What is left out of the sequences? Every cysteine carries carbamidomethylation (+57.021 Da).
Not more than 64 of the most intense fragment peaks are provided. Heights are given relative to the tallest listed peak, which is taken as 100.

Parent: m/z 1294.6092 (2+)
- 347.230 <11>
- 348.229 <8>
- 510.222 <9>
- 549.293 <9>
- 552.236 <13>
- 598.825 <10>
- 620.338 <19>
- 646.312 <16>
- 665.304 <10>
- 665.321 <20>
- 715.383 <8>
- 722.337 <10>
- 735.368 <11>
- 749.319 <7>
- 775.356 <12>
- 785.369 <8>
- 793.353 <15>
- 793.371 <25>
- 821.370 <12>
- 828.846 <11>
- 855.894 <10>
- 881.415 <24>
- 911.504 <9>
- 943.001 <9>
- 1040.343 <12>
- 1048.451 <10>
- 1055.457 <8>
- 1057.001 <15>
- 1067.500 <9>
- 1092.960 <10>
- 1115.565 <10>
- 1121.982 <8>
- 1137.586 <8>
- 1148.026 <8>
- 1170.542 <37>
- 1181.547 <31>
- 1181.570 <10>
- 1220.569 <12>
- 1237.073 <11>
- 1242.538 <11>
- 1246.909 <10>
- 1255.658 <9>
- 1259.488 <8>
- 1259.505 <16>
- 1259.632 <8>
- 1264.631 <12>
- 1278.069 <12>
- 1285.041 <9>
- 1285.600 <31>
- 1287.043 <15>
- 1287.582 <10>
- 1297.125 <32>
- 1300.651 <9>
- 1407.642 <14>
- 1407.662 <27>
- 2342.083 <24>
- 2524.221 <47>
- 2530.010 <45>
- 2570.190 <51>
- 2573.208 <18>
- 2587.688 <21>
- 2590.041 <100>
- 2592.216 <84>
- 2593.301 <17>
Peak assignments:
ion	m/z
y3 +VTK	347.23
y5 +CI	620.34
y6 +D	735.37
y10	1181.55
y20 2+	1170.54
b5	552.24
b6 +I	665.32
b7 +Q	793.37
b12	1407.66
b7-H2O	775.36
parent-H2O 2+	1285.60
Match: FTSSEIQSWQNVGEM(ox)IDCIVTK, 90%
PTMs: oxidation on M15 | Chemical formula: C111H174N28O39S2 | Precursor error: +4.0 ppm | Share of listed intensity explained: 21% | Backbone bonds with an ion: 8 of 21 | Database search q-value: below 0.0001 | Residues whose order the peaks leave open: F1-T2, S3-E5, S8-V12, G13-I16, C18-I19, V20-K22

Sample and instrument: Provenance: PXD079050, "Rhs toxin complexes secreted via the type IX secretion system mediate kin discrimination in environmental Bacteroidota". Species of origin: Chryseobacterium nematophagum. Experimental condition: material: culture supernatant (secreted proteins); time: overnight culture; extract: TCA precipitation. The digestion used trypsin. Instrument used: timsTOF HT.